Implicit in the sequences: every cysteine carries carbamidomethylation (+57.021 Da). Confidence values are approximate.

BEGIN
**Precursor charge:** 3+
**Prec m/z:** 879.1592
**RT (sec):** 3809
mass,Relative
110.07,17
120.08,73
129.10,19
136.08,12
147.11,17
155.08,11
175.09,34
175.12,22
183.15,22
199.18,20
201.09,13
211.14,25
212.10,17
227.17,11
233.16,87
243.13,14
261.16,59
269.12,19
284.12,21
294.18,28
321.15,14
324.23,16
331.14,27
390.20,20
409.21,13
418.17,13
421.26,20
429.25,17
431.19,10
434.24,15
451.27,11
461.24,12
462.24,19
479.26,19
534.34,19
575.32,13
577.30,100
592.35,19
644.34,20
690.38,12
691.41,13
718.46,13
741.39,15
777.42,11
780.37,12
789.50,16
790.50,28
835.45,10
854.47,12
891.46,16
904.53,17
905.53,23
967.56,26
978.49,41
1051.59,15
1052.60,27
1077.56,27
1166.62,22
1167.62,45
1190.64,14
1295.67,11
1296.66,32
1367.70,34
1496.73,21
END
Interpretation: IIW(ox)QSPLIPNGPILVSNSLPADFK
Assignment confidence: fairly confident
Lower-ranked matches: none in contention
Formula: C124H195N29O34
Calculated monoisotopic mass: 2634.4421 Da
Bond coverage: 16 of 23
Measured neutral mass: 2634.456 Da
Stretches of unproven order: Q4-S5, P9-I13, P20-A21
Ions assigned:
F immonium 120.08
y1-H2O 129.10
y1 147.11
a2 199.18
b2 227.17
internal PNG 269.12
internal PAD 284.12
y2 294.18
internal PLI 324.23
y3 409.21
internal W(ox)QS 418.17
b3 429.25
internal PADF 431.19
y4-H2O 462.24
internal PNGPI 479.26
y5 577.30
internal PLIPNG 592.35
b5 644.34
y6 690.38
b6 741.39
y7 777.42
b7 854.47
y8 891.46
b8 967.56
y9 978.49
y10 1077.56
y11 1190.64

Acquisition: The digest was prepared with trypsin. Measured on Q Exactive (HCD).